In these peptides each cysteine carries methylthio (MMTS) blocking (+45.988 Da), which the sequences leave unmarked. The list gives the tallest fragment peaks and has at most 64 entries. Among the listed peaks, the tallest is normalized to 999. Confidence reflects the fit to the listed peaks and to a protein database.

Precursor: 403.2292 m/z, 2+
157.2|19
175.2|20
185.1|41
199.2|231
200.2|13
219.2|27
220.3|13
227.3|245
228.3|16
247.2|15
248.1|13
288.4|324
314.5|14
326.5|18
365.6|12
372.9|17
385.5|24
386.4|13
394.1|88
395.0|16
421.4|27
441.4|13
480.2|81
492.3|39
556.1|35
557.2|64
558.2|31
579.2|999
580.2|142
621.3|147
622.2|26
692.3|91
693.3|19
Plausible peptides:
1) LAEAFVR	fairly confident, 90%
PTMs: none
Chemical formula: C37H60N10O10
Calculated monoisotopic mass: 804.4494 Da
Precursor mass error: -6.9 ppm
Explained intensity: 18%
Backbone bonds with an ion: 5 of 6
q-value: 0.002
Order not fixed by the main ion series: F5-V6
Peak identities:
175.2  y1
185.1  b2
385.5  b4
394.1  precursor-H2O²⁺
421.4  y3
492.3  y4
621.3  y5
622.2  y5 isotope
692.3  y6
693.3  y6 isotope

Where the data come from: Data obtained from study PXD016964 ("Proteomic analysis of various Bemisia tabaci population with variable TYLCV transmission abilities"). In terms of species, the sample is from Bemisia tabaci. Experimental condition: material: whole adult insects; medium: cotton seedlings. The digest was prepared with trypsin. Instrument of acquisition: LTQ Orbitrap Velos. MS2 resolution: low (0.5 m/z tolerance).